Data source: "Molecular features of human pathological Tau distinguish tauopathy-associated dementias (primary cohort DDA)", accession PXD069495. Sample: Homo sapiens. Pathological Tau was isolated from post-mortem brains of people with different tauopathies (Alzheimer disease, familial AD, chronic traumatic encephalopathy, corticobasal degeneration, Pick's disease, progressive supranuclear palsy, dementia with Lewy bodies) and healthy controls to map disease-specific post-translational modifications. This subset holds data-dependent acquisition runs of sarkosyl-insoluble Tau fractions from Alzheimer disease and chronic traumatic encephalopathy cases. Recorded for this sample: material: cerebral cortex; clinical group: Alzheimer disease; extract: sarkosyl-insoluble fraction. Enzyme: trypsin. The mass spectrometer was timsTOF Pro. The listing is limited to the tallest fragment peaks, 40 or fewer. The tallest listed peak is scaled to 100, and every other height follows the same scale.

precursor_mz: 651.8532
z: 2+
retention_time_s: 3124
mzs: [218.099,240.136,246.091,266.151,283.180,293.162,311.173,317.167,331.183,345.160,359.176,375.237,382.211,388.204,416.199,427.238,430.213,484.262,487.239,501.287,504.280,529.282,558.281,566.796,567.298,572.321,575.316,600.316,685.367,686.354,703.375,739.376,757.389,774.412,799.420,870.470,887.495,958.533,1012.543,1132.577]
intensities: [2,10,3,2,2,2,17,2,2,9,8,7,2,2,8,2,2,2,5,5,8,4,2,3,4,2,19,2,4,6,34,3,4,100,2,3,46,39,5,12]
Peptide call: GLC[Propionamide]AIAQAESLR
Probability: 99%
Modified residues: propionamide on C3
Chemical formula: C54H95N17O18S
Theoretical neutral mass: 1301.6762 Da
Mass error: +12.0 ppm
Cleavages seen: 8 of 11
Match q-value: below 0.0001
Protein match: Small ribosomal subunit protein uS3 (RPS3, P23396)
Observed mass: 1301.692 Da
Order taken from the database: G1-L2, S10-R12
Fragment assignments: {"218.10": "internal-C[Propionamide]A-CO", "246.09": "internal-C[Propionamide]A", "317.17": "a3", "345.16": "b3", "359.18": "internal-LC[Propionamide]A", "375.24": "y3", "388.20": "a4", "416.20": "b4", "430.21": "internal-C[Propionamide]AIA", "501.29": "a5", "504.28": "y4", "529.28": "b5", "566.80": "y10++", "567.30": "y10++ 13C", "572.32": "a6", "575.32": "y5", "600.32": "b6", "685.37": "y6-H2O", "686.35": "y6-NH3", "703.38": "y6", "757.39": "y7-NH3", "774.41": "y7", "799.42": "b8", "870.47": "y8-NH3", "887.50": "y8", "958.53": "y9", "1132.58": "y10"}